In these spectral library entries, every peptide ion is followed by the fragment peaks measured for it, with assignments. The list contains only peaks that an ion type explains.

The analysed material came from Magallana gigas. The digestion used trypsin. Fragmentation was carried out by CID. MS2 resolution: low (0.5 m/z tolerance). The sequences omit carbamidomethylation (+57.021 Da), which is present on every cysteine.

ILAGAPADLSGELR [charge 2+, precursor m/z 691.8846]
398.35	10	a5
426.30	16	b5
474.37	3	y4
479.37	11	y9^2
561.29	4	y5
578.89	28	y12^2
635.53	4	y13^2
674.41	14	y6
675.39	4	y6 iso1
683.02	21	parent-H2O^2
772.33	3	y7-NH3
957.48	100	y9
958.46	28	y9 iso1
1028.48	4	y10
1085.50	8	y11
1156.54	12	y12
1157.56	6	y12 iso1
Assignment confidence: confident, 99%